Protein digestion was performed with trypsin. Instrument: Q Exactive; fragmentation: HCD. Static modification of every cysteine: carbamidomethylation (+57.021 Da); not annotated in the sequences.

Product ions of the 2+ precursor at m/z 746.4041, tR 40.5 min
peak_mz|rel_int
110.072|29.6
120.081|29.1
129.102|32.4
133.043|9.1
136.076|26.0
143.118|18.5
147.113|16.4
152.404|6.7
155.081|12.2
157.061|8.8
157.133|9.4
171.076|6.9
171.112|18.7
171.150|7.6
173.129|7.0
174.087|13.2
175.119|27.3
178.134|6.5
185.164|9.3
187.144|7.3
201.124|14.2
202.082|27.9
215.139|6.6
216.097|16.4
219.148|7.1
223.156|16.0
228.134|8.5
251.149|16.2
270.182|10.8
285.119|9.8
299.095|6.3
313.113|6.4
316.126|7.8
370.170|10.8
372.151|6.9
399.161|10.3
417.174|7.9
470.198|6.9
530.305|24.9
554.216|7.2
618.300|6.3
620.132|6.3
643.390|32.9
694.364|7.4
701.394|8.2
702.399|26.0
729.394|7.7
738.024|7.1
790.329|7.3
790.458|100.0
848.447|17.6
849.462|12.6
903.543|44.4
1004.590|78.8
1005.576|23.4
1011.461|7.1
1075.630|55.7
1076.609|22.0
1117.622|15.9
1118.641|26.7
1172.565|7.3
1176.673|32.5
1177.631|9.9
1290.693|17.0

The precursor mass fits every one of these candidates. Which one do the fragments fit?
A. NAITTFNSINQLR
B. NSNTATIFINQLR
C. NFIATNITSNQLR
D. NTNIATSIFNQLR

Choice B (NSNTATIFINQLR). The number of matched b and y ions is 3 for A, 11 for B, 2 for C and 4 for D.

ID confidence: 0.90
Fragment ions: y(6) = 790.458 | y(8) = 1004.590 | y(9) = 1075.630 | y(7) = 903.543 | y(5) = 643.390 | y(10) = 1176.673 | Imm-F = 120.081 | b(2) = 202.082 | y(1) = 175.119 | y(4) = 530.305 | internal NT = 216.097 | a(2) = 174.087 | b(4)-H2O = 399.161 | internal IN = 228.134 | b(4) = 417.174 | b(3) = 316.126 | internal TI-CO = 187.144 | b(5)-H2O = 470.198 | internal TI = 215.139